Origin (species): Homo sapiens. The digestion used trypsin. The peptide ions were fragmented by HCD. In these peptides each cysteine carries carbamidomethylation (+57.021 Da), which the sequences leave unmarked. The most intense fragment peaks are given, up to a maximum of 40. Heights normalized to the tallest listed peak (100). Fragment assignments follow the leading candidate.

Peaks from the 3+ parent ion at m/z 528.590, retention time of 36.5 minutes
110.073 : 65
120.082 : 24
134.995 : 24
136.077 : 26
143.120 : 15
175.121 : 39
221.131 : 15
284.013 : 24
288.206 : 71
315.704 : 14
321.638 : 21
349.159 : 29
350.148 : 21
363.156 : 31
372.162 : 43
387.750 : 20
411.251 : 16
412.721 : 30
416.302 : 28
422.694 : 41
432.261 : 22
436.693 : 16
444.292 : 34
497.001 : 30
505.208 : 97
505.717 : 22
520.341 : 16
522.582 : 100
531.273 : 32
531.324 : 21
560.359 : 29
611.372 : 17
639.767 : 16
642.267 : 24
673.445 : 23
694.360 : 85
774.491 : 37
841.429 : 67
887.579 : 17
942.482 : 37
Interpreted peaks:
| m/z | ion |
|---|---|
| 110.073 | immonium H |
| 120.082 | immonium F |
| 136.077 | immonium Y |
| 175.121 | y1 |
| 288.206 | y2 |
| 531.273 | y8-H2O++ |
| 694.360 | y5 |
| 841.429 | y6 |
| 942.482 | y7 |
Shortlist:
  [Acetyl]-IWYHTFYNELR, 0.90
Mods: acetylation on the N-terminus; Molecular formula: C77H102N18O19; Calculated mass: 1582.7569 Da; Share of listed intensity explained: 33%; Bonds covered: 5 of 10; Taxon: Homo sapiens; Measured neutral mass: 1582.748 Da; Order not fixed by the main ion series: I1-H4, Y7-E9